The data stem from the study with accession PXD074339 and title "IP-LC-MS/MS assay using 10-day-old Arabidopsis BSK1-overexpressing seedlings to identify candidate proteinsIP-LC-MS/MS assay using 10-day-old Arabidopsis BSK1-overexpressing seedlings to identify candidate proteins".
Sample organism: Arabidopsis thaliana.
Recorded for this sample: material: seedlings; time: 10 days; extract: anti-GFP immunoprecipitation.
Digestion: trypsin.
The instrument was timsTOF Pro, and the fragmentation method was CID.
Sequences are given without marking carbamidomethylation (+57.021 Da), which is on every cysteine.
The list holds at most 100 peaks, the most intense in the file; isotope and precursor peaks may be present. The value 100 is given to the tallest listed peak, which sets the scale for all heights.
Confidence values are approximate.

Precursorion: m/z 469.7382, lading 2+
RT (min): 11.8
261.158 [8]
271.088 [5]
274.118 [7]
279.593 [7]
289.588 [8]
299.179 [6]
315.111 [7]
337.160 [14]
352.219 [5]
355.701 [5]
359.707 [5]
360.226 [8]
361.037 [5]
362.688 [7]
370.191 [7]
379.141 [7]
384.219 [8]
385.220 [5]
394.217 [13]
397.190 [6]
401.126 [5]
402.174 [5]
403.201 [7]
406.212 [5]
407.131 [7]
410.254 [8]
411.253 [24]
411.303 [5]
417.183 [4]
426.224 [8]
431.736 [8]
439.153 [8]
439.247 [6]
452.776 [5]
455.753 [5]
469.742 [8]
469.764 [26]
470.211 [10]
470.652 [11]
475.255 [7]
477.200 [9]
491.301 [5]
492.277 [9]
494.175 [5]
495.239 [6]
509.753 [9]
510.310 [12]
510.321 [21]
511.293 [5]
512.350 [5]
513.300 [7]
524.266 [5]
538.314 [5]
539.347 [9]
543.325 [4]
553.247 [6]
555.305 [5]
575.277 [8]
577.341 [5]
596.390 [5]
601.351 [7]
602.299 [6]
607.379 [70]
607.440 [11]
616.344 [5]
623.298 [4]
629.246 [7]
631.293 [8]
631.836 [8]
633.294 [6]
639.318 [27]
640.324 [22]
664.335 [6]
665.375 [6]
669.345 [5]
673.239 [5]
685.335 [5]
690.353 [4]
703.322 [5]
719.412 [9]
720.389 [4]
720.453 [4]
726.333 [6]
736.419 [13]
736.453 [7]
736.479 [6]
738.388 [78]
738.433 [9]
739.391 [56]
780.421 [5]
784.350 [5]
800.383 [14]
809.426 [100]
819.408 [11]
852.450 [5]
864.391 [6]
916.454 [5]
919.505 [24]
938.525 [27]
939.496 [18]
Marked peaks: y3 at 411.253, y4 at 510.310, y5 at 607.379, y6 at 736.419, y3-NH3 at 394.217, y6-H2O++ at 359.707
Likeliest peptide: DSEPVHVR
Certainty: 0.90
PTMs: none | Molecular formula: C39H63N13O14 | Error: +0.1 ppm | Bonds covered: 4 of 7 | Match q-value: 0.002 | Neutral mass: 937.462 Da